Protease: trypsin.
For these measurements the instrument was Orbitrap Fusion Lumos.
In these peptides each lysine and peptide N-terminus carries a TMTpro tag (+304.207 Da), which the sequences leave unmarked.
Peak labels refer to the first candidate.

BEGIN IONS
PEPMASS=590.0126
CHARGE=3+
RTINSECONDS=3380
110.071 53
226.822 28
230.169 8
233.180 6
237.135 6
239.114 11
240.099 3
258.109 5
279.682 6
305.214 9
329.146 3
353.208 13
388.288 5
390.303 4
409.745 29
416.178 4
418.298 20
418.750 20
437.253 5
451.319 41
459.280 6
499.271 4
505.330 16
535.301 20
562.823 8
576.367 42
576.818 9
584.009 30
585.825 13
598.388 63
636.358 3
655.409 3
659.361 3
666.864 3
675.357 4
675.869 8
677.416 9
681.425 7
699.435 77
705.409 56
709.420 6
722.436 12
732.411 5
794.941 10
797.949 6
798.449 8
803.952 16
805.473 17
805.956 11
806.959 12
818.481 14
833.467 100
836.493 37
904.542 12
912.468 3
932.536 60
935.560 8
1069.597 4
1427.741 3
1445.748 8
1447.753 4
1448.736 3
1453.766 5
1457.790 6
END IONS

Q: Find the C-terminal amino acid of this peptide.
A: K = lysine.

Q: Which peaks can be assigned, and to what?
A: 451.32 = y1 +K; 598.39 = y2 +F; 699.44 = y3 +T; 836.49 = y4 +H; 418.75 = y4²⁺; 935.56 = y5 +V; 675.87 = y9²⁺; 418.30 = b1 +L; 505.33 = b2 +S; 576.37 = b3 +A; 705.41 = b4 +E; 833.47 = b5 +Q; 932.54 = b6 +V; 1069.60 = b7 +H; 535.30 = b7²⁺; 585.83 = b8²⁺ +T; 659.36 = b9²⁺ +F; 681.43 = y3-H2O; 818.48 = y4-H2O; 409.75 = y4-H2O²⁺; 459.28 = y5-H2O²⁺; 666.86 = y9-H2O²⁺; 576.82 = b8-H2O²⁺; 390.30 = a1; 677.42 = a4; 805.47 = a5; 904.54 = a6; 584.01 = precursor-H2O³⁺; 237.14 = int VH; 239.11 = int HT; 240.10 = int EQ-H2O; 258.11 = int EQ; 329.15 = int AEQ; 416.18 = int SAEQ; 110.07 = immonium H; 305.21 = intact tag

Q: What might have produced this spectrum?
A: LSAEQVHTFK 99%

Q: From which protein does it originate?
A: Transcriptional regulator (Bd3830, Q6MGU1), residues 327 to 336.